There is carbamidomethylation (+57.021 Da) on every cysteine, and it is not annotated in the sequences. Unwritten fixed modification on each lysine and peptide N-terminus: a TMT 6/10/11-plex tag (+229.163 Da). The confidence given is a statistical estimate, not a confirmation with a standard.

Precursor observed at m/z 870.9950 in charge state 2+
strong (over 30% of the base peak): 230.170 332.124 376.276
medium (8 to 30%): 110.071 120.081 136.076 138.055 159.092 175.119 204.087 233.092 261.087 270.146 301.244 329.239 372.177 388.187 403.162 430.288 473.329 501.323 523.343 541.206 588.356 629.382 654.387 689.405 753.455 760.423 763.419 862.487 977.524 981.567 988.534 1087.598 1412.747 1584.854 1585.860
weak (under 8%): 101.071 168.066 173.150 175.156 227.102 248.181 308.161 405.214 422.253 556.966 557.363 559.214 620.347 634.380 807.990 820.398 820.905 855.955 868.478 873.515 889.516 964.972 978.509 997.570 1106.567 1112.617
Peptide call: VTAQMLDVMFK, high, 99%
Modified residues: only the fixed ones; Monoisotopic mass: 1739.9720 Da; Precursor error: +2.0 ppm; Matched intensity: 49%; Protein match: Lipopolysaccharide-binding protein (LBP, A0A8C0T6S1); Observed mass: 1739.975 Da
Fragment assignments: imm. Q = 101.071 | imm. F = 120.081 | whole tag = 230.170 | a1 = 301.244 | b1 = 329.239 | y1 = 376.276 | b2 = 430.288 | a3 = 473.329 | b3 = 501.323 | y2 = 523.343 | b4 = 629.382 | y3 = 654.387 | y4 = 753.455 | b5 = 760.423 | precursor-17^2 = 862.487 | y5 = 868.478 | b6 = 873.515 | y6 = 981.567 | b7 = 988.534 | b8 = 1087.598 | y7 = 1112.617 | y10 = 1412.747

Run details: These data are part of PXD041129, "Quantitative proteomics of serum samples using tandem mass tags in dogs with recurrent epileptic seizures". The analysed material came from Canis lupus. Recorded for this sample: material: serum. The sample was digested using trypsin. Source instrument: Q Exactive.